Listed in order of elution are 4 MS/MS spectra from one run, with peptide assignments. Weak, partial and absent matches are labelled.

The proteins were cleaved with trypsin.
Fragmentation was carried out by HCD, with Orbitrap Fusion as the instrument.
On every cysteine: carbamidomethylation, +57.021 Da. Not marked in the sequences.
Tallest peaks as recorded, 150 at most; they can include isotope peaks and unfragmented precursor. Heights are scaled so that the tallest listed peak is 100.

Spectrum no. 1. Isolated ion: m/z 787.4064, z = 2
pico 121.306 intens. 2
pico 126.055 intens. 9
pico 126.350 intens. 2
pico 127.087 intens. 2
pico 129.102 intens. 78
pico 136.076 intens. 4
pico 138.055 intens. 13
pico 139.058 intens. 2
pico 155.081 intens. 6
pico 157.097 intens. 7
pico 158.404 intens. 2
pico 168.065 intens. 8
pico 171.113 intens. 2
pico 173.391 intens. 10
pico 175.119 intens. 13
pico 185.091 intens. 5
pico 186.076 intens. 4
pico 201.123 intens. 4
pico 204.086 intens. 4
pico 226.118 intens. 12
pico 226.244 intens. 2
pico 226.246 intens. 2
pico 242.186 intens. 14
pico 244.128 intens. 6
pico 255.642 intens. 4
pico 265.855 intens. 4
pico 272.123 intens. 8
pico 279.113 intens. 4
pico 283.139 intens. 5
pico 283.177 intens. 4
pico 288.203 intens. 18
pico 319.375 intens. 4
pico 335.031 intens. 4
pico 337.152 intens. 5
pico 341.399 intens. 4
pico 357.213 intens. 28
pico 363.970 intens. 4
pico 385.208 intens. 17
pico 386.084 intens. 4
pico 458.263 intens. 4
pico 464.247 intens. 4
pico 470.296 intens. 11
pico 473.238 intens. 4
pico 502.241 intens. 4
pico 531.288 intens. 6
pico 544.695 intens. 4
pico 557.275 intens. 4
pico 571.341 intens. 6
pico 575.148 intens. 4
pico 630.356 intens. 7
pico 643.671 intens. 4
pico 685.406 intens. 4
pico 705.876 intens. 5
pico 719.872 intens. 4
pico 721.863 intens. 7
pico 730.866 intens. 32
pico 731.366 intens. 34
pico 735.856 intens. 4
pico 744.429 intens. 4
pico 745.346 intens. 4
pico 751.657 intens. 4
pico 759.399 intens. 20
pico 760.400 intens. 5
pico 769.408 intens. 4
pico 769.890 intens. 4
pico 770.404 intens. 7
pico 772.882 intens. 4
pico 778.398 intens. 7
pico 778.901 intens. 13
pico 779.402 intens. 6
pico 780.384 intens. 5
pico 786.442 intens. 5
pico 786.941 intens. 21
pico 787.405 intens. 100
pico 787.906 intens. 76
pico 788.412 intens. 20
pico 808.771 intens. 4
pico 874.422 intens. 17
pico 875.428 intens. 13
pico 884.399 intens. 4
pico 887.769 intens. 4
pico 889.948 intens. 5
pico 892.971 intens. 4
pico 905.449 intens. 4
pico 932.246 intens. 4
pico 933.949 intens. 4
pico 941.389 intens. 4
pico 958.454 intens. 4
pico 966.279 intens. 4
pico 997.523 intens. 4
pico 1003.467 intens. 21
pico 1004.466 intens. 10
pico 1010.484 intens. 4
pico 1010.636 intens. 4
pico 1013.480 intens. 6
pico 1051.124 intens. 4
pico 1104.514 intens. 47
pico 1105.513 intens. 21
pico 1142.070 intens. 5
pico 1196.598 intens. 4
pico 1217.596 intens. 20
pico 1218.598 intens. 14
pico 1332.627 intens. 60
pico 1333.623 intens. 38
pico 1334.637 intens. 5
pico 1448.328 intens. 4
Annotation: [(175.119, "y1"), (242.186, "b2"), (288.203, "y2"), (357.213, "b3"), (458.263, "K(+14.02)DLS internal"), (470.296, "b4"), (531.288, "y4"), (630.356, "y5"), (759.399, "y6"), (760.400, "y6+i"), (778.398, "parent-H2O²⁺"), (787.405, "parent²⁺"), (787.906, "parent²⁺+i"), (788.412, "parent²⁺+2i"), (1104.514, "y9"), (1105.513, "y9+i"), (1217.596, "y10"), (1218.598, "y10+i"), (1332.627, "y11"), (1333.623, "y11+i"), (1334.637, "y11+2i")]
Assignment: VK(+14.02)DLSEEEVNEIR (tentative)

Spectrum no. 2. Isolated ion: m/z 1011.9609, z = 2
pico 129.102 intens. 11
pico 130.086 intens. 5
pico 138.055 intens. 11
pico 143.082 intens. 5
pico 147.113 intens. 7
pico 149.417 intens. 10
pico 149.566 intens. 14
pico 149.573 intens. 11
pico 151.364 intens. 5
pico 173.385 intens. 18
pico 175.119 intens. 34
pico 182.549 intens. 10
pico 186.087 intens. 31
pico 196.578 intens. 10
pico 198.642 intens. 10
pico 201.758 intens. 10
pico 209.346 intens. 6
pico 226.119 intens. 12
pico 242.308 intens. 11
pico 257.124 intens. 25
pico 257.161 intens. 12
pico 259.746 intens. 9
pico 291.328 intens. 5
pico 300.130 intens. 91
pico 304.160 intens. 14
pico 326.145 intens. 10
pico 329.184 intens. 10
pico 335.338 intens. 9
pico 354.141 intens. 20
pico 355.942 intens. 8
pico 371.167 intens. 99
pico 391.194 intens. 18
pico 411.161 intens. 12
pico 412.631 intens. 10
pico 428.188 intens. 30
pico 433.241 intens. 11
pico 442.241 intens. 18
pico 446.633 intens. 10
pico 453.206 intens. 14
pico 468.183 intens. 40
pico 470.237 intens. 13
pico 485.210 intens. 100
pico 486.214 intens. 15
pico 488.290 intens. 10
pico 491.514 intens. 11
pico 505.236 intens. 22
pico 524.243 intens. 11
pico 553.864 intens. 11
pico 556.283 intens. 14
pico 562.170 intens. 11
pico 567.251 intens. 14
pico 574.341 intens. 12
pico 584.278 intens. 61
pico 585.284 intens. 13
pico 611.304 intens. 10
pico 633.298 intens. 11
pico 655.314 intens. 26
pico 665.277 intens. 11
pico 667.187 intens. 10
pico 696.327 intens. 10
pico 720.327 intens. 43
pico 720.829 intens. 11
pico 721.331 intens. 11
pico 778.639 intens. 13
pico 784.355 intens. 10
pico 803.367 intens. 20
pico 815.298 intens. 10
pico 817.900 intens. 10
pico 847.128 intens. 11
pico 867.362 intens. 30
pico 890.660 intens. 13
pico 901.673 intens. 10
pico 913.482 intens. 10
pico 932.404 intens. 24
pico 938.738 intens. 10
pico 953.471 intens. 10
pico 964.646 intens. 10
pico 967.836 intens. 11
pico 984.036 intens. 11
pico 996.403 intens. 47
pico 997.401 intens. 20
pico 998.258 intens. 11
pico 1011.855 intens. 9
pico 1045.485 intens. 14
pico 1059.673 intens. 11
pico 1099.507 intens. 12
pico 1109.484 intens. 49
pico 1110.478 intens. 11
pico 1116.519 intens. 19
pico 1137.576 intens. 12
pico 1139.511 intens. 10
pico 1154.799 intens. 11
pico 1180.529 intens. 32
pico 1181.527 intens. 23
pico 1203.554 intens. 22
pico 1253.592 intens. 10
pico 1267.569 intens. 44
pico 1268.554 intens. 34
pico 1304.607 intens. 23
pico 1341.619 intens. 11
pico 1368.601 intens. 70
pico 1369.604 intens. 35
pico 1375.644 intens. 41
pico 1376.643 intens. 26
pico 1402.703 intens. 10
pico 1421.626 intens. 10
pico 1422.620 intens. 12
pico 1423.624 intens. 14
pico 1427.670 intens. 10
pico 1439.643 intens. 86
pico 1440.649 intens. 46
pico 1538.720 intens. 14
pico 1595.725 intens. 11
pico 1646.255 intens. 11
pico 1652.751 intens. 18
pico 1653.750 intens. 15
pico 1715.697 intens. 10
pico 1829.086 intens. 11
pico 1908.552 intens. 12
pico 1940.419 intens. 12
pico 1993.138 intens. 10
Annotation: [(175.119, "y1"), (186.087, "b2"), (257.124, "ANA internal"), (300.130, "b3"), (304.160, "y2"), (329.184, "GVAT internal"), (354.141, "b4-NH3"), (371.167, "b4"), (391.194, "y3"), (411.161, "b5-NH3"), (428.188, "b5"), (468.183, "b6-NH3"), (485.210, "b6"), (486.214, "b6+i"), (505.236, "y4"), (556.283, "a7"), (567.251, "b7-NH3"), (584.278, "b7"), (585.284, "b7+i"), (633.298, "y5"), (655.314, "b8"), (720.327, "y6"), (721.331, "y6+i"), (803.367, "y7-CH4SO"), (867.362, "y7"), (932.404, "y8-CH4SO"), (996.403, "y8"), (997.401, "y8+i"), (1045.485, "y9-CH4SO"), (1109.484, "y9"), (1110.478, "y9+i"), (1180.529, "y10"), (1181.527, "y10+i"), (1203.554, "y11-CH4SO"), (1304.607, "y12-CH4SO"), (1368.601, "y12"), (1369.604, "y12+i"), (1375.644, "y13-CH4SO"), (1376.643, "y13-CH4SO+i"), (1421.626, "y13-H2O"), (1422.620, "y13-NH3"), (1423.624, "y13-NH3+i"), (1439.643, "y13"), (1440.649, "y13+i"), (1538.720, "y14"), (1595.725, "y15"), (1652.751, "y16"), (1653.750, "y16+i")]
Assignment: (+43.01)-AANAGGVATSALEM(+15.99)SQNSER (fair)

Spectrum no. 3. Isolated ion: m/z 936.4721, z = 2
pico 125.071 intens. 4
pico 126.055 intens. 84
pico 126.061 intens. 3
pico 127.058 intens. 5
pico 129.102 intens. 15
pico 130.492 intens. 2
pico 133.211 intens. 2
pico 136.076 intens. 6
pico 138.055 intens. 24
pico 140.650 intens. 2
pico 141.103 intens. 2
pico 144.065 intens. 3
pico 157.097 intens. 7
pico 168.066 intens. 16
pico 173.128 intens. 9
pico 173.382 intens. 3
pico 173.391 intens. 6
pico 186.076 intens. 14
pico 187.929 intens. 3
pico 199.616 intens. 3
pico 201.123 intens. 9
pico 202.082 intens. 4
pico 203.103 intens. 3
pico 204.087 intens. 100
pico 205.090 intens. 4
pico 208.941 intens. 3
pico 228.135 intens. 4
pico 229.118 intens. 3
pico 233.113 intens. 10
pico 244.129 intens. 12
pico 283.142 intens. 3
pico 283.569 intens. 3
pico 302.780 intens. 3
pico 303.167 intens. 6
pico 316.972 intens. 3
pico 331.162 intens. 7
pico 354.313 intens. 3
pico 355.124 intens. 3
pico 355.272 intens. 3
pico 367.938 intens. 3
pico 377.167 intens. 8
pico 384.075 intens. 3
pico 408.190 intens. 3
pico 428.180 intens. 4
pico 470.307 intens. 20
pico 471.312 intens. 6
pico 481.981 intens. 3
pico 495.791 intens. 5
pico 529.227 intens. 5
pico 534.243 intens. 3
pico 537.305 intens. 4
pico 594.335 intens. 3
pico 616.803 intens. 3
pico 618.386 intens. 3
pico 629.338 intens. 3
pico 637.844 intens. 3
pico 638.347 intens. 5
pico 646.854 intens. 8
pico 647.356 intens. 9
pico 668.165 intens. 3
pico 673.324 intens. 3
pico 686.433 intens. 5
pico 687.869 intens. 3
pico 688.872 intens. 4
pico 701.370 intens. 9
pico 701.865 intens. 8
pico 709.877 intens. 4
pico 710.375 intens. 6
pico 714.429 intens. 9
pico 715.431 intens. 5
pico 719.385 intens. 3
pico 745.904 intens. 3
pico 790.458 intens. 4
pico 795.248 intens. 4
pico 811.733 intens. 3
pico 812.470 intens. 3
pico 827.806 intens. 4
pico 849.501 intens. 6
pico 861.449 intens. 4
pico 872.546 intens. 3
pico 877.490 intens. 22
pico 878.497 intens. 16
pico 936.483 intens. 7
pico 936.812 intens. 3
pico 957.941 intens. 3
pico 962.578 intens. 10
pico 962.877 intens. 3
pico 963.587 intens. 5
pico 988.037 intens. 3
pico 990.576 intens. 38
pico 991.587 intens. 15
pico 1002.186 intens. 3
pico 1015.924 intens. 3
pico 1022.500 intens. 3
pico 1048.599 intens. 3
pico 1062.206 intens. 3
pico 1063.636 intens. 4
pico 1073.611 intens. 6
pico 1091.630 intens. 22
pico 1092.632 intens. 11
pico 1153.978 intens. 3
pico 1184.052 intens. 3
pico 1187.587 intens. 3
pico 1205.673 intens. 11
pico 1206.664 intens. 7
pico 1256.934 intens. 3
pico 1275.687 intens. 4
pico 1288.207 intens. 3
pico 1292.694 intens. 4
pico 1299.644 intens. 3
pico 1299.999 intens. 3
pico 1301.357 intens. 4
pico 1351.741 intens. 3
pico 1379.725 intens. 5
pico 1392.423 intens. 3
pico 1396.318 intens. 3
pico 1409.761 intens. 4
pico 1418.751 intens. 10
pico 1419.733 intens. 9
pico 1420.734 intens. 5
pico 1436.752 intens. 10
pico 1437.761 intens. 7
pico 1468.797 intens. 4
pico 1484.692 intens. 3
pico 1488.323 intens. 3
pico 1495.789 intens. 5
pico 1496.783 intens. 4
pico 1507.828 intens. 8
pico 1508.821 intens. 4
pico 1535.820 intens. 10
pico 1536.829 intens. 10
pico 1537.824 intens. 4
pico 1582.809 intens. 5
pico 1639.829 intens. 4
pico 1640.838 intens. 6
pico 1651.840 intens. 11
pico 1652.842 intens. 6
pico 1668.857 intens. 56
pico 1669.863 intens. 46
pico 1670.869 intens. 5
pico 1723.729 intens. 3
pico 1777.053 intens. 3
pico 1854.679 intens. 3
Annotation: [(136.076, "imm(Y)"), (173.128, "a2"), (201.123, "b2"), (233.113, "y2"), (408.190, "PFY internal"), (470.307, "b4"), (471.312, "b4+i"), (495.791, "b8²⁺"), (534.243, "SS(+203.08)GV internal"), (537.305, "b9-H2O²⁺"), (594.335, "b10-H2O²⁺"), (637.844, "b11-H2O²⁺"), (638.347, "b11-H2O²⁺+i"), (646.854, "b11²⁺"), (647.356, "b11²⁺+i"), (686.433, "a6"), (714.429, "b6"), (715.431, "b6+i"), (849.501, "a7"), (877.490, "b7"), (878.497, "b7+i"), (962.578, "a8"), (963.587, "a8+i"), (990.576, "b8"), (991.587, "b8+i"), (1073.611, "b9-H2O"), (1091.630, "b9"), (1092.632, "b9+i"), (1205.673, "b10"), (1292.694, "b11"), (1582.809, "b12"), (1639.829, "b13"), (1640.838, "b13+i")]
Assignment: TVIRPFYLTNSS(+203.08)GVD (tentative); alternatively TVIRPFYLTNS(+203.08)SGVD (speculative)

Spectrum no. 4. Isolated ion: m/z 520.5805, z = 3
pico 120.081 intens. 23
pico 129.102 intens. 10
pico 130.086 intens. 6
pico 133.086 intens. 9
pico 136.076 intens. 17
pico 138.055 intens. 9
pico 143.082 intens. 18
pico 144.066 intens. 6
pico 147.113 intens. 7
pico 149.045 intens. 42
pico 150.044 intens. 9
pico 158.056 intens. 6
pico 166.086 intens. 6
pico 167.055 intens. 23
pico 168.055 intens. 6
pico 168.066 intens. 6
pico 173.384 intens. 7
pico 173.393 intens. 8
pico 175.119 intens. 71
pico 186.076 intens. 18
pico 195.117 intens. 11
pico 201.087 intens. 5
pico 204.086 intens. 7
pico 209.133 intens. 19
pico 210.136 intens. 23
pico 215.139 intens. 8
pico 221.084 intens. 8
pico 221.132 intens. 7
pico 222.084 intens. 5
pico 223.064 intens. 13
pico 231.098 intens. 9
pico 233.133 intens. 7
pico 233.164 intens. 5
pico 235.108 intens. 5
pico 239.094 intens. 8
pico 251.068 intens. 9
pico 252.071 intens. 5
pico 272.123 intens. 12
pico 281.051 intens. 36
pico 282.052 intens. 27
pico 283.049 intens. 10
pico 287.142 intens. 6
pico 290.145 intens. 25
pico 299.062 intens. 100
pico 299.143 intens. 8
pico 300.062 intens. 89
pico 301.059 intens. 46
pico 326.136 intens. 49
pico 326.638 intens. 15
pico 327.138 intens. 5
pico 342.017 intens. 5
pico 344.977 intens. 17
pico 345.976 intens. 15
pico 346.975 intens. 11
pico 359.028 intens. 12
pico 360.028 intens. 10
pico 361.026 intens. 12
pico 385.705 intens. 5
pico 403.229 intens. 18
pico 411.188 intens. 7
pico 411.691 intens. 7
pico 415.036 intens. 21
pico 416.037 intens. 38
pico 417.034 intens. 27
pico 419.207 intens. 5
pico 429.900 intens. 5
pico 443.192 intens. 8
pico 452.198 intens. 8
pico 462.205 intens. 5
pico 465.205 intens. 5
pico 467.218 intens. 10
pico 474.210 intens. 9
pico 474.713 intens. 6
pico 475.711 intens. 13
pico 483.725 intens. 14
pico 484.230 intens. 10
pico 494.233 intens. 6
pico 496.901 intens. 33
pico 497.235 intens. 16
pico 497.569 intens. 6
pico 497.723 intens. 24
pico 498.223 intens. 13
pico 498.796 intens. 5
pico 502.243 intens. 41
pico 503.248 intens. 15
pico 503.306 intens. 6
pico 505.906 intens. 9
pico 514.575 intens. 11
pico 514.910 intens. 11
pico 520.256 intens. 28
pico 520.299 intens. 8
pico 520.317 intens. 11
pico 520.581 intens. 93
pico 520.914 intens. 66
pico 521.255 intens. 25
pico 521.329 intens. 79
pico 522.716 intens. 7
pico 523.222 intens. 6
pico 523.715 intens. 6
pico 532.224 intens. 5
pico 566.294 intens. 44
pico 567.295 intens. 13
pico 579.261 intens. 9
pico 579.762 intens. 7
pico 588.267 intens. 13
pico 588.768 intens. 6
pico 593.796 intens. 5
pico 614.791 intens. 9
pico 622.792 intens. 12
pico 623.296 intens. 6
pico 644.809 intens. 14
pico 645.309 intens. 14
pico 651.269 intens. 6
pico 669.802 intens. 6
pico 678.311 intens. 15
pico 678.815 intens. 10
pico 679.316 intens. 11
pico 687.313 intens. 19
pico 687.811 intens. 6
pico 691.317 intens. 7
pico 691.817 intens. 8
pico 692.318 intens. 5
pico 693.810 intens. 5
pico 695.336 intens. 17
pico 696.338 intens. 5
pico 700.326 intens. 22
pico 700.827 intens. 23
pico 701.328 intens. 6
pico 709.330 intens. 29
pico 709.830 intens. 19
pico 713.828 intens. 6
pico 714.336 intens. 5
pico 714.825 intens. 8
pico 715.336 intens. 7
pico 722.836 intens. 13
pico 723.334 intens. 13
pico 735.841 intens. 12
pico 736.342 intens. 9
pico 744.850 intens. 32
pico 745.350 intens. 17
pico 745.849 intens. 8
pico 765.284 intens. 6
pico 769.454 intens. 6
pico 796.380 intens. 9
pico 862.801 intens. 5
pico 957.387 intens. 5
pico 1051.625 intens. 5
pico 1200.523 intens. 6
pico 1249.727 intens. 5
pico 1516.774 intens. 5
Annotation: [(136.076, "imm(Y)"), (143.082, "b2"), (175.119, "y1"), (272.123, "b3"), (290.145, "y2"), (403.229, "y3"), (496.901, "y12³⁺"), (497.235, "y12³⁺+i"), (497.569, "y12³⁺+2i"), (514.575, "parent-H2O³⁺"), (514.910, "parent-H2O³⁺+i"), (520.581, "parent³⁺"), (520.914, "parent³⁺+i"), (522.716, "y8-H2O²⁺"), (523.222, "y8-H2O²⁺+i"), (566.294, "y4"), (567.295, "y4+i"), (579.261, "y9-H2O²⁺"), (579.762, "y9-H2O²⁺+i"), (588.267, "y9²⁺"), (588.768, "y9²⁺+i"), (644.809, "y10²⁺"), (645.309, "y10²⁺+i"), (651.269, "b6"), (678.311, "y5-NH3"), (679.316, "y5-NH3+i"), (695.336, "y5"), (696.338, "y5+i"), (700.326, "y11-H2O²⁺"), (700.827, "y11-H2O²⁺+i"), (701.328, "y11-H2O²⁺+2i"), (709.330, "y11²⁺"), (709.830, "y11²⁺+i"), (735.841, "y12-H2O²⁺"), (736.342, "y12-H2O²⁺+i"), (744.850, "y12²⁺"), (745.350, "y12²⁺+i"), (745.849, "y12²⁺+2i"), (796.380, "y6")]
Assignment: AAEILDLTEYLDR plus a calcium ion in place of two protons (+37.947 Da), site not determined (good)